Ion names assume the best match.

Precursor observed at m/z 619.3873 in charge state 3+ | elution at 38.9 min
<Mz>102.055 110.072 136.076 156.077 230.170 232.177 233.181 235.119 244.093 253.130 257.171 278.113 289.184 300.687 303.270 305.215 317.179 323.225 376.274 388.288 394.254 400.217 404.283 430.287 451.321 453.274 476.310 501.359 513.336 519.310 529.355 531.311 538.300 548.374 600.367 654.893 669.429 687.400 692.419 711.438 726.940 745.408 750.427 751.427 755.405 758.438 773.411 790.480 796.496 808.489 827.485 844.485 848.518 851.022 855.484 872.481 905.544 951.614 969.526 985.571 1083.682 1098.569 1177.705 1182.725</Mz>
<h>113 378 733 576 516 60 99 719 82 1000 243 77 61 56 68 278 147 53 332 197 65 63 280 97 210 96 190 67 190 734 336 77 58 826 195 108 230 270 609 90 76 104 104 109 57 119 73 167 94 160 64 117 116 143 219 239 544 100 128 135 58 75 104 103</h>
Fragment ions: 451.321 = y1 +K(+304.21), 548.374 = y2 +P, 711.438 = y3 +Y, 808.489 = y4 +P, 905.544 = y5 +P, 453.274 = y5(2+), 669.429 = y6(2+) +K(+304.21), 726.940 = y7(2+) +N(+0.98), 404.283 = b1 +(+304.21)-V, 519.310 = b2 +N(+0.98), 951.614 = b3 +K(+304.21), 476.310 = b3(2+), 654.893 = b6(2+) +PPY, 790.480 = y4-H2O, 136.076 = immonium Y, 305.215 = tag ion
Sequence: (+304.21)-VN(+0.98)K(+304.21)PPYPK(+304.21)
Match confidence: secure
Formula: C69[13C]21H145N13[15N]6O21 | Calculated monoisotopic mass: 1855.1389 Da | Precursor mass error: +0.6 ppm | Share of listed intensity explained: 35% | Bond coverage: 7 of 7 | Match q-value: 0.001 | Observed mass: 1855.140 Da

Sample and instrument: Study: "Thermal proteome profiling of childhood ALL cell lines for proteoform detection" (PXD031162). The sample originates from Homo sapiens. Sample details: material: cells; health: childhood B cell precursor acute lymphoblastic leukemia; extract: soluble protein after heat treatment; fraction: 55. Enzymatic digestion was performed using trypsin. Note that the data were acquired on Q Exactive HF with HCD fragmentation.